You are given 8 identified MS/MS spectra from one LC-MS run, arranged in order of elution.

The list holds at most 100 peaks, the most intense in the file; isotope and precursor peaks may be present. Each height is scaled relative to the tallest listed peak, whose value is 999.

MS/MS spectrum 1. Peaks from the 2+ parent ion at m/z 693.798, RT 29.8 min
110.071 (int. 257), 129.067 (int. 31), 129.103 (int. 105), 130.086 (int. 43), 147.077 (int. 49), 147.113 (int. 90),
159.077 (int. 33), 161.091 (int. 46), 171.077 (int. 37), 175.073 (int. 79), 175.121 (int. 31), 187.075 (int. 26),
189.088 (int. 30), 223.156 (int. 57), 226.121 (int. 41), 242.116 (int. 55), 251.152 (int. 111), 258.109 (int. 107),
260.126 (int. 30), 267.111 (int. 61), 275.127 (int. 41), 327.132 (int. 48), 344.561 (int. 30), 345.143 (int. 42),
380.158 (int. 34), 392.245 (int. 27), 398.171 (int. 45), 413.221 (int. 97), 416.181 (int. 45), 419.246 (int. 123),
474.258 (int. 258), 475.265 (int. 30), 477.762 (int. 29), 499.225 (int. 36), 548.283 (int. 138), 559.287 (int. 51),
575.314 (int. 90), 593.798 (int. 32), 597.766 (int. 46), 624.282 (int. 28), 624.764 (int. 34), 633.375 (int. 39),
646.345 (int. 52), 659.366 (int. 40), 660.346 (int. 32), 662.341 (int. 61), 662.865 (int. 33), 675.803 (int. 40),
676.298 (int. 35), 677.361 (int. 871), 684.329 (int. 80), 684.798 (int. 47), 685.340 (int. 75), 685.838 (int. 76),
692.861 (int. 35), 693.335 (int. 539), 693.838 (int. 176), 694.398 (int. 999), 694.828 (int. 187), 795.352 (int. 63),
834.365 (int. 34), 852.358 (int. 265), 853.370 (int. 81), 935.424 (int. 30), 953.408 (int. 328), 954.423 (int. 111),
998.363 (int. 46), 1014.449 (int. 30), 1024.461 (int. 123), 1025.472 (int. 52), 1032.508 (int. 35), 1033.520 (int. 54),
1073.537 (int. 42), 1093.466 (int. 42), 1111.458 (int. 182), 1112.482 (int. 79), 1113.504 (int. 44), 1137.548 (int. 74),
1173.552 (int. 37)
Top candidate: SSTSATGC[Methylthio]ATPTEK [near certain]
Mods: methylthio (MMTS) blocking on C8 | Elemental formula: C53H91N15O24S2 | Stretches of unproven order: T3-S4, P11-T12
Peak assignments:
- 953.408: y9+
- 852.358: y8+
- 474.258: y4+
- 1111.458: b12+
- 1024.461: y10+
- 258.109: b3-H2O+
- 129.103: y1-H2O+
- 147.113: y1+
- 575.314: y5+
- 175.073: b2+
- 795.352: y7+
- 242.116: int(TSA-H2O)
- 1025.472: y10+ 13C
- 646.345: y6+
- 147.077: a2+
- 684.798: p-H2O++
- 597.766: y12-H2O++
- 398.171: y7++
- 416.181: b5-H2O+
- 130.086: y1-NH3+
- 1093.466: y11-H2O+
- 345.143: b4-H2O+
- 834.365: y8-H2O+
- 260.126: int(TSA)
- 475.265: y4+ 13C

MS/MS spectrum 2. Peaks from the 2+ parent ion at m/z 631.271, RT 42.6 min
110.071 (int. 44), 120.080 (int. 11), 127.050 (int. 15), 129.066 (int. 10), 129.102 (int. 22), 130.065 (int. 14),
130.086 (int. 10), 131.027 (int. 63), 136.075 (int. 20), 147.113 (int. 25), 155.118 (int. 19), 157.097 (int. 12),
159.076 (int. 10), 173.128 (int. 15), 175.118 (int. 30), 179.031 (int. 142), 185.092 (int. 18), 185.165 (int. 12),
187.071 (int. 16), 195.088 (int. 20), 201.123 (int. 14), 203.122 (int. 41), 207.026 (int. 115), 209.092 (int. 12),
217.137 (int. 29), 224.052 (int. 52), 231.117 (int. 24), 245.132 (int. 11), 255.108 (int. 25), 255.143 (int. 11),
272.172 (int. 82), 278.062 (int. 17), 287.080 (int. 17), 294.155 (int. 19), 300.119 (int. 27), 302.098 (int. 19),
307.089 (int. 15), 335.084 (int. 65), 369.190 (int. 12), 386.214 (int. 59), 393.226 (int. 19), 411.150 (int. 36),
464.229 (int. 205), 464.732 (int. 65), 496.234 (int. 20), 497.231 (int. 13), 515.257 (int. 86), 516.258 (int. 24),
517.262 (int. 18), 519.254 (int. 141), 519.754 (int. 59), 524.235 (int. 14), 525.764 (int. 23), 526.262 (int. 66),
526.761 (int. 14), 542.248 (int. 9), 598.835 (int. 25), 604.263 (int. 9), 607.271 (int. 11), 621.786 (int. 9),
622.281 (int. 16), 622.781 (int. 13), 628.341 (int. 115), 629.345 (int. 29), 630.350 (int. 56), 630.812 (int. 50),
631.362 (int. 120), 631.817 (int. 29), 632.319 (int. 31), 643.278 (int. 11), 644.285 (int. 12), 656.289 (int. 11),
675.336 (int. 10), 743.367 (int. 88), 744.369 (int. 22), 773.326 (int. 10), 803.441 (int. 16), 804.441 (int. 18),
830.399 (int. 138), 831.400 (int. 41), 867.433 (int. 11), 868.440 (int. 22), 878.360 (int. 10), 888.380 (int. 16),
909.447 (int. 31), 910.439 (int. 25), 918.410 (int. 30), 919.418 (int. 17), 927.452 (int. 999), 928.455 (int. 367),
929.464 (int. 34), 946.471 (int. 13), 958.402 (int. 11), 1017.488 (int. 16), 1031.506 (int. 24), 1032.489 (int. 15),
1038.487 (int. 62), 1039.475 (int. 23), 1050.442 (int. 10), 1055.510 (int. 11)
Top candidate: GC[Methylthio]QPSDIENPR [near certain]
Mods: methylthio (MMTS) blocking on C2 | Elemental formula: C49H80N16O19S2 | Stretches of unproven order: G1-C2
Peak assignments:
- 927.452: y8+
- 928.455: y8+ 13C
- 464.229: y8++
- 179.031: a2+
- 519.254: y9-H2O++
- 830.399: y7+
- 207.026: b2+
- 628.341: y5+
- 743.367: y6+
- 515.257: y4+
- 272.172: y2+
- 335.084: b3+
- 464.732: y8++ 13C
- 1038.487: y9-NH3+
- 519.754: y9-H2O++ 13C
- 386.214: y3+
- 831.400: y7+ 13C
- 929.464: y8+ 13C2
- 909.447: y8-H2O+
- 175.118: y1+
- 629.345: y5+ 13C
- 300.119: int(PSD)
- 516.258: y4+ 13C
- 744.369: y6+ 13C
- 185.092: int(PS)
- 278.062: int(C[Methylthio]Q)
- 307.089: a3+
- 369.190: y3-NH3+
- 157.097: int(PS-CO)
- 656.289: int(PSDIEN)
- 255.143: y2-NH3+
- 1055.510: y9+
- 542.248: int(PSDIE)

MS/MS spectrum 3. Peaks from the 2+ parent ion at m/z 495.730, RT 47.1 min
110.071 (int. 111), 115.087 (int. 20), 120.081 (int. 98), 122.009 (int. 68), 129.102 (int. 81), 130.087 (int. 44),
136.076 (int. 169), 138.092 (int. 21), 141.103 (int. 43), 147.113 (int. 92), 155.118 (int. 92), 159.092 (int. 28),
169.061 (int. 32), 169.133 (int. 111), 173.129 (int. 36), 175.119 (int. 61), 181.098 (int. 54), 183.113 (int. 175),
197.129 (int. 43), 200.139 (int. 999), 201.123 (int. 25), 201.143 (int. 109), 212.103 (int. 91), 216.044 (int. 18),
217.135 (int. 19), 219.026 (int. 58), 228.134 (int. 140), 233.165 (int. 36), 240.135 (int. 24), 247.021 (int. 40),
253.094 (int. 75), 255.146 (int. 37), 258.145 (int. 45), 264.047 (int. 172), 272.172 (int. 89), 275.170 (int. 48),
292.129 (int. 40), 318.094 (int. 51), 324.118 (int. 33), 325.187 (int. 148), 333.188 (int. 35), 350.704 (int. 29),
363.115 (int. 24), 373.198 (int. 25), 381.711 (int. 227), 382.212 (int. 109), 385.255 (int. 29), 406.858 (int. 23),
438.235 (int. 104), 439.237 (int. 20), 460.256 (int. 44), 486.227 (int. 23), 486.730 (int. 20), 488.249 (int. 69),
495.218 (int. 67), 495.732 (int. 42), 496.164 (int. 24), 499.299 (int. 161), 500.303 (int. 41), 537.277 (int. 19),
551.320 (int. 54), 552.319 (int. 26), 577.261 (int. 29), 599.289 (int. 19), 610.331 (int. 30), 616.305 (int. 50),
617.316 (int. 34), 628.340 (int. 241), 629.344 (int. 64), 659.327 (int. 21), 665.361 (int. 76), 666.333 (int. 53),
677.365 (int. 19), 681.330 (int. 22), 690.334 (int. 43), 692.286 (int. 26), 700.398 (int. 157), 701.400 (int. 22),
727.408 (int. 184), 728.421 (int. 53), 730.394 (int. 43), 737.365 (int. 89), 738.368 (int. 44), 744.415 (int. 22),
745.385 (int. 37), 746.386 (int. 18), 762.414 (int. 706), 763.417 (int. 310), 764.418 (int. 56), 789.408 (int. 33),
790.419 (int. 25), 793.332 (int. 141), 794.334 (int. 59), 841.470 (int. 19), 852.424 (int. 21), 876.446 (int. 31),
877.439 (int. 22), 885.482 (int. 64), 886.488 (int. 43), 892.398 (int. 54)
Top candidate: C[Methylthio]NVENLPR [near certain]
Mods: methylthio (MMTS) blocking on C1 | Elemental formula: C39H67N13O13S2 | Stretches of unproven order: C1-N2
Peak assignments:
- 628.340: y5+
- 727.408: y6+
- 264.047: b2+
- 499.299: y4+
- 272.172: y2+
- 122.009: a1+
- 629.344: y5+ 13C
- 175.119: y1+
- 500.303: y4+ 13C
- 247.021: b2-NH3+
- 255.146: y2-NH3+
- 610.331: y5-H2O+
- 385.255: y3+
- 363.115: b3+

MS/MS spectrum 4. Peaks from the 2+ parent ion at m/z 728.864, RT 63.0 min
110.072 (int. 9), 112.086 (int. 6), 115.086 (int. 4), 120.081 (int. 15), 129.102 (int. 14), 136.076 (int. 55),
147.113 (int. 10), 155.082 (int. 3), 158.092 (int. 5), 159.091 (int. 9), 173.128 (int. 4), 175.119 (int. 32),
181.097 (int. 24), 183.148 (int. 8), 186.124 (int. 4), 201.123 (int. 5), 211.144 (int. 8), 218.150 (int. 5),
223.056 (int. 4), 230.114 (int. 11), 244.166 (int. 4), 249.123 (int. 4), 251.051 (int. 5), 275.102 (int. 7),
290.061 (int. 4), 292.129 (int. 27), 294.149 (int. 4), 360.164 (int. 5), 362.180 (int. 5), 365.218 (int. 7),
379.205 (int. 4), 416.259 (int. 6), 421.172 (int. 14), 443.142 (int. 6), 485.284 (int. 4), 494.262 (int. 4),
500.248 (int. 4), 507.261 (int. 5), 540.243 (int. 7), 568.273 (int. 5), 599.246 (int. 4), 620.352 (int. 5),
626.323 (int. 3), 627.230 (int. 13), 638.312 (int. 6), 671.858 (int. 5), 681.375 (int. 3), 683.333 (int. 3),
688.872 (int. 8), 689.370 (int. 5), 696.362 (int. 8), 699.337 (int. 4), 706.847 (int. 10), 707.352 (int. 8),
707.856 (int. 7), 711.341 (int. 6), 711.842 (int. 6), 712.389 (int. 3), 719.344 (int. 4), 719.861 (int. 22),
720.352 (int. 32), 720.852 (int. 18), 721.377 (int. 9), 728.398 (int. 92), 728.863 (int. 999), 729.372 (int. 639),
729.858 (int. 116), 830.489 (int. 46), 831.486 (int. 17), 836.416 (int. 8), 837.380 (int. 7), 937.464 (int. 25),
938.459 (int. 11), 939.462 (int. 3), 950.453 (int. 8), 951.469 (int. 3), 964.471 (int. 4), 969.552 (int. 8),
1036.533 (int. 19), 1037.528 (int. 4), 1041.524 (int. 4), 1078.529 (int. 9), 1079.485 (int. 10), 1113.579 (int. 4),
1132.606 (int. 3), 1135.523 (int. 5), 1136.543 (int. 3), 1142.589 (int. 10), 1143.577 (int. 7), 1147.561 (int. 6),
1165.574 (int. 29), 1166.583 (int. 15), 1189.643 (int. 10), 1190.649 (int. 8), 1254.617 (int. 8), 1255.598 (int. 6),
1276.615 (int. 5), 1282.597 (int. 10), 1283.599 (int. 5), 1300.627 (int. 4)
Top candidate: C[Methylthio]TGYRPILQGFR [near certain]
Mods: methylthio (MMTS) blocking on C1 | Elemental formula: C64H101N19O16S2 | Stretches of unproven order: C1-T2, G3-R5, P6-I7
Peak assignments:
- 728.863: p++
- 136.076: imm(Y)
- 830.489: y7+
- 175.119: y1+
- 720.352: p-NH3++
- 719.861: p-H2O++
- 720.852: p-NH3++ 13C
- 831.486: y7+ 13C
- 120.081: imm(F)
- 627.230: b5+
- 1282.597: b11+
- 1189.643: y10-NH3+
- 1078.529: b9+
- 1190.649: y10-NH3+ 13C
- 950.453: b8+
- 969.552: y8-NH3+
- 837.380: b7+
- 112.086: imm(R-NH3)
- 1135.523: b10+
- 1283.599: b11+ 13C
- 158.092: y1-NH3+
- 507.261: y4+
- 362.180: y3-NH3+
- 568.273: b10++
- 620.352: y5+
- 251.051: b2+
- 223.056: a2+
- 379.205: y3+
- 485.284: y8-NH3++
- 290.061: b3-H2O+
- 1132.606: y9-NH3+

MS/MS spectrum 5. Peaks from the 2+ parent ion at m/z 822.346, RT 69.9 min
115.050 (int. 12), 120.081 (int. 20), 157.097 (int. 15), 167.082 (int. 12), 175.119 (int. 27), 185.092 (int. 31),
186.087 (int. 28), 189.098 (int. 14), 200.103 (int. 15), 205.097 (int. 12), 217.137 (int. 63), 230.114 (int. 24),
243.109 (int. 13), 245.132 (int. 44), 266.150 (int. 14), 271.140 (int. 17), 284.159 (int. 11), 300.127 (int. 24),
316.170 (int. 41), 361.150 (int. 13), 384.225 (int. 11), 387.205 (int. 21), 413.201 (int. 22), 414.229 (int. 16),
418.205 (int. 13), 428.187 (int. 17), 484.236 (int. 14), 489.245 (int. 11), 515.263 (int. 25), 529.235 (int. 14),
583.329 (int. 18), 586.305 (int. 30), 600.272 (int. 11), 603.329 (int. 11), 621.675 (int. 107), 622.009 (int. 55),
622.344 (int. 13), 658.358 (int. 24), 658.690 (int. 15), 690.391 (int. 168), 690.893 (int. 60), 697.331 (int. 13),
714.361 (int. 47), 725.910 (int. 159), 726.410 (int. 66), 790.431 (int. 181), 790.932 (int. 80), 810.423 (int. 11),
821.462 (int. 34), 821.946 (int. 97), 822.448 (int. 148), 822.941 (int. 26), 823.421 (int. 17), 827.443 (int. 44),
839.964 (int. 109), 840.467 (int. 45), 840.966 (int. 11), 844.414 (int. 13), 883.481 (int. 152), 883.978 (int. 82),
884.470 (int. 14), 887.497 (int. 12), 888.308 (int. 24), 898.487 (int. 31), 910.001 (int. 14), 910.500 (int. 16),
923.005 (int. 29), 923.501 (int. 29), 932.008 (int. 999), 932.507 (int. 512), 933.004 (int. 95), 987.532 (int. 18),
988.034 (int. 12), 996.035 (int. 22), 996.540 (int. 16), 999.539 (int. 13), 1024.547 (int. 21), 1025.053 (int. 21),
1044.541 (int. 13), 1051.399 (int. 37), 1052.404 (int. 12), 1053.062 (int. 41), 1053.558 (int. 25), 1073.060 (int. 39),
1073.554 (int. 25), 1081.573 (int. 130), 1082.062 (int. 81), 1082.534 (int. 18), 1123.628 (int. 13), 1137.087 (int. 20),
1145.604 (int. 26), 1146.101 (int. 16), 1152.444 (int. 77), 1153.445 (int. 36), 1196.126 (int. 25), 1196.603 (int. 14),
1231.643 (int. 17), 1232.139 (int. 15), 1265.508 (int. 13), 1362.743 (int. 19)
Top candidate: FGSSITYTC[Methylthio]NEGYR [very likely]
Mods: methylthio (MMTS) blocking on C9 | Elemental formula: C70H102N18O24S2 | Stretches of unproven order: F1-G2, S3-I5, Y7-Y13
Peak assignments:
- 1152.444: y9+
- 1051.399: y8+
- 1153.445: y9+ 13C
- 175.119: y1+
- 120.081: imm(F)
- 361.150: b4-H2O+
- 205.097: b2+
- 1052.404: y8+ 13C

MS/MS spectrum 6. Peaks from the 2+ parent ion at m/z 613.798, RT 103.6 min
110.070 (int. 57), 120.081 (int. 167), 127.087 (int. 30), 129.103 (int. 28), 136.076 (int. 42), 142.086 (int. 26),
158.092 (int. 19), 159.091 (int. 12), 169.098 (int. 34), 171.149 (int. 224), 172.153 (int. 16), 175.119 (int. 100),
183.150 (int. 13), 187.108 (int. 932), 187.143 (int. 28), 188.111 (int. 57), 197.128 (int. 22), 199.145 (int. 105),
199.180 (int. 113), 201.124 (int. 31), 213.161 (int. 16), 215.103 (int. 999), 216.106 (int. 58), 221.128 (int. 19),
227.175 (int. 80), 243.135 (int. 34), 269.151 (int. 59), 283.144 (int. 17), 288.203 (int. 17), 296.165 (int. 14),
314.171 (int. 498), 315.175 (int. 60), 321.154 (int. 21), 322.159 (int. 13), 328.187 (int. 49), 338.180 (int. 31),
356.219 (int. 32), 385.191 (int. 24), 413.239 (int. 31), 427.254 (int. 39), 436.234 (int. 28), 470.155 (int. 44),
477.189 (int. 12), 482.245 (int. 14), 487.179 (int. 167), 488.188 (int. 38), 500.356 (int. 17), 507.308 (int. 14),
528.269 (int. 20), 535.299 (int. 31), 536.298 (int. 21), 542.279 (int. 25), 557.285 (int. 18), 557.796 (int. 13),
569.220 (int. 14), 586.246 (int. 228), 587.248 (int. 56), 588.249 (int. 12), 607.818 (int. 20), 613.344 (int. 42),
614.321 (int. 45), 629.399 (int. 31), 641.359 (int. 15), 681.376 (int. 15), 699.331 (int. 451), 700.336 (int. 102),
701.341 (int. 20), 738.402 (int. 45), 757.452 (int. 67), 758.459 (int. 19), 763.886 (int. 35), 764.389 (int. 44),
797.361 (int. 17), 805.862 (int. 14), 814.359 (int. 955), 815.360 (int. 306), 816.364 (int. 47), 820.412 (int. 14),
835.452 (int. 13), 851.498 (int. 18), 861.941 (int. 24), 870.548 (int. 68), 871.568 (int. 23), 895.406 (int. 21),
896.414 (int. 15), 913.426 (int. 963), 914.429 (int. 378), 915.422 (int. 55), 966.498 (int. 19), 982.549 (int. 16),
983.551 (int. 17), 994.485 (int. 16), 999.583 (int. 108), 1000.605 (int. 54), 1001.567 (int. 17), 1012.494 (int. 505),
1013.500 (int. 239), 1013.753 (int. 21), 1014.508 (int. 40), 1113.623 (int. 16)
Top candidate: DVVVDLVC[Methylthio]YR [near certain]
Mods: methylthio (MMTS) blocking on C8 | Elemental formula: C53H87N13O16S2 | Stretches of unproven order: D1-V2
Peak assignments:
- 215.103: b2+
- 913.426: y7+
- 814.359: y6+
- 187.108: a2+
- 1012.494: y8+
- 314.171: b3+
- 699.331: y5+
- 914.429: y7+ 13C
- 815.360: y6+ 13C
- 1013.500: y8+ 13C
- 586.246: y4+
- 171.149: int(VV-CO)
- 487.179: y3+
- 199.145: int(VV)
- 700.336: y5+ 13C
- 175.119: y1+
- 315.175: b3+ 13C
- 216.106: b2+ 13C
- 188.111: a2+ 13C
- 587.248: y4+ 13C
- 328.187: int(VDL)
- 816.364: y6+ 13C2
- 470.155: y3-NH3+
- 136.076: imm(Y)
- 1014.508: y8+ 13C2
- 427.254: int(VVDL)
- 338.180: y2+
- 413.239: b4+
- 321.154: y2-NH3+
- 528.269: b5+
- 701.341: y5+ 13C2
- 158.092: y1-NH3+
- 213.161: int(LV)
- 172.153: int(VV-CO) 13C
- 994.485: y8-H2O+
- 569.220: y4-NH3+
- 588.249: y4+ 13C2
Probably mixed in: LLELQELVLR, charge 2, m/z 613.38; its peaks: b2+ 227.175, y2+ 288.203, b3+ 356.219, y4+ 500.356, y5+ 629.399, y6+ 757.452, y8+ 999.583

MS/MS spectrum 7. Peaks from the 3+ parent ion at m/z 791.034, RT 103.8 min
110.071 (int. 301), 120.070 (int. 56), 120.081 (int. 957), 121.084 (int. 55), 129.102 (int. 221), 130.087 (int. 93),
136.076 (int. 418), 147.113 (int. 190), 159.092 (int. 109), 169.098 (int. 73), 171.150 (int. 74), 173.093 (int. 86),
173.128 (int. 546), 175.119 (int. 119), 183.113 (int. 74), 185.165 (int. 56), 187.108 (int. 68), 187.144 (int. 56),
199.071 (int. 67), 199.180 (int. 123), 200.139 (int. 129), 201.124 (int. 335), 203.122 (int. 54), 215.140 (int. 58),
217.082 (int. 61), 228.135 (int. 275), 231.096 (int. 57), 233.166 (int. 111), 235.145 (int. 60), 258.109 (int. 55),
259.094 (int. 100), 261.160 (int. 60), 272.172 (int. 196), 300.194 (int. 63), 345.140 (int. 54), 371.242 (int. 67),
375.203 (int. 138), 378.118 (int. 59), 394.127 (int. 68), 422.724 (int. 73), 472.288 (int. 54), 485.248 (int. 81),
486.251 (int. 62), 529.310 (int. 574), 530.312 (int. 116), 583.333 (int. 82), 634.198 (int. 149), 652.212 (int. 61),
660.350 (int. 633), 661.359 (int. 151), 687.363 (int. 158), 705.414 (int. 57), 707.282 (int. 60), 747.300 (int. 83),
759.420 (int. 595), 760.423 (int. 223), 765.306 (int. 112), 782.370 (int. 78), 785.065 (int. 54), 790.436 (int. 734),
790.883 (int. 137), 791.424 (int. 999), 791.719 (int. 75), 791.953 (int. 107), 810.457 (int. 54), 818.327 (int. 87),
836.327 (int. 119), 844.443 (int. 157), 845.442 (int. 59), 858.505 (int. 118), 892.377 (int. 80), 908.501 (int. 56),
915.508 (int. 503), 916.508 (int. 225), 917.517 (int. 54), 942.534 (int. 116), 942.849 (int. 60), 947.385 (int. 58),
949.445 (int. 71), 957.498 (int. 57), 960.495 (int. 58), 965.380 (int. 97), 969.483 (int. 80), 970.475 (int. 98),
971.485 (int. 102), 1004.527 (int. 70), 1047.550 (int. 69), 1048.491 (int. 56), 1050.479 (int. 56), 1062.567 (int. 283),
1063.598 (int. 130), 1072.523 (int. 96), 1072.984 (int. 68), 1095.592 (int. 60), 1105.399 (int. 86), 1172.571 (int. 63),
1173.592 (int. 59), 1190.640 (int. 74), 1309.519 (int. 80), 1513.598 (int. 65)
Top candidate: EEYDDLAESEQFGVVMGTVPR [near certain]
Mods: none | Elemental formula: C102H155N25O38S | Stretches of unproven order: Y3-D5, L6-A7, S9-E10
Peak assignments:
- 120.081: imm(F)
- 660.350: y6+
- 759.420: y7+
- 529.310: y5+
- 173.128: int(TV-CO)
- 915.508: y9+
- 136.076: imm(Y)
- 201.124: int(TV)
- 1062.567: y10+
- 228.135: y4-NH3++
- 916.508: y9+ 13C
- 760.423: y7+ 13C
- 272.172: y2+
- 661.359: y6+ 13C
- 634.198: b5-H2O+
- 175.119: y1+
- 836.327: b7+
- 530.312: y5+ 13C
- 259.094: b2+
- 965.380: b8+
- 818.327: b7-H2O+
- 1309.519: b11+
- 183.113: int(TV-H2O)
- 1190.640: y11+
- 394.127: int(YDD)
- 371.242: y3+
- 199.071: int(ES-H2O)
- 1513.598: b13+
- 652.212: b5+
- 217.082: int(ES)
- 231.096: a2+
- 1048.491: y19-NH3++
- 121.084: imm(F) 13C
- 258.109: int(EQ)
- 345.140: int(SEQ)
- 917.517: y9+ 13C2
- 472.288: y4+

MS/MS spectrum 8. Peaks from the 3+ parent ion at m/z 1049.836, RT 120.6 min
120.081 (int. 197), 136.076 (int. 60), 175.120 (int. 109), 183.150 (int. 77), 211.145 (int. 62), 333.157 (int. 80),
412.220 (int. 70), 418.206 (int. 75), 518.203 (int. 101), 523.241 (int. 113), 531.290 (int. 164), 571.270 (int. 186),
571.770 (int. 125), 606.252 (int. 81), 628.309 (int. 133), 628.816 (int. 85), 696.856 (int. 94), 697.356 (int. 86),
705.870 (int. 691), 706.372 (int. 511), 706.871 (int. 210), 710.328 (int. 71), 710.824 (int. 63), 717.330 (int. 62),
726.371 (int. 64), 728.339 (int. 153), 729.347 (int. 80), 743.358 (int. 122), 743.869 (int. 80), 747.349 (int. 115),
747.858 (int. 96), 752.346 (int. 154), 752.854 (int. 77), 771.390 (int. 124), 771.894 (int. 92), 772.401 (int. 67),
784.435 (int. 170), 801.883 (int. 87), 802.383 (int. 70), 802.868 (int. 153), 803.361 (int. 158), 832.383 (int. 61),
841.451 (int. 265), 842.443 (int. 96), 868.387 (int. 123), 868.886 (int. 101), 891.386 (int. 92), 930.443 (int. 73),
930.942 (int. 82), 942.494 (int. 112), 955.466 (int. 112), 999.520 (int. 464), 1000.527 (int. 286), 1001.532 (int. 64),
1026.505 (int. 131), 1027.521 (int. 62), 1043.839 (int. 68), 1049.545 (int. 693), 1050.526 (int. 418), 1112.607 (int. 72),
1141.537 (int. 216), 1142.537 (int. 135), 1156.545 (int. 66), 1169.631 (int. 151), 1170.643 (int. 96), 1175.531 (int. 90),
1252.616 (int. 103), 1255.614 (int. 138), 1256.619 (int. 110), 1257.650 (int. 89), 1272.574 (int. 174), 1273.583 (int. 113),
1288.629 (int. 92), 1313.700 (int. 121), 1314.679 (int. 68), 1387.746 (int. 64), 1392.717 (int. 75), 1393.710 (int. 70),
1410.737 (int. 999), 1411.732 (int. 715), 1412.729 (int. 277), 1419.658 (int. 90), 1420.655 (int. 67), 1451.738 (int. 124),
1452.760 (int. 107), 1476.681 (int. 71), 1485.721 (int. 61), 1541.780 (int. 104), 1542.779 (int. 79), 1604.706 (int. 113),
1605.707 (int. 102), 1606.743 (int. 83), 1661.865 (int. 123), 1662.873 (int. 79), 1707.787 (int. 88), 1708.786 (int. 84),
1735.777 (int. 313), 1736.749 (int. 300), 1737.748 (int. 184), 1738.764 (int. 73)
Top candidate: LLHSPHQNVC[Methylthio]EQAVWALGNIIGDGPQC[Methylthio]R [very likely]
Mods: methylthio (MMTS) blocking on C10 and methylthio (MMTS) blocking on C27 | Elemental formula: C134H211N41O39S4 | Stretches of unproven order: L1-A13, W15-A16, L17-I20, I21-D23, G24-C27
Peak assignments:
- 752.346: b13++
- 175.120: y1+
- 891.386: y8+
- 1288.629: y12+
- 801.883: b14++
- 930.942: b16++ 13C
- 606.252: y5+
- 930.443: b16++
- 802.383: b14++ 13C
- 1043.839: p-H2O+++

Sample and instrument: Sampled organism(s): Rattus norvegicus. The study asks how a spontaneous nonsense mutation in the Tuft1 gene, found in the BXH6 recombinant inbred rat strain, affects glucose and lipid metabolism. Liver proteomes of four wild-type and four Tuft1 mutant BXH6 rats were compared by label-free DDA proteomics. Recorded for this sample: strain: BXH6 recombinant inbred; material: liver; genotype: wild type. Proteolysis: trypsin. Fragmentation: HCD; instrument: Orbitrap Exploris 480.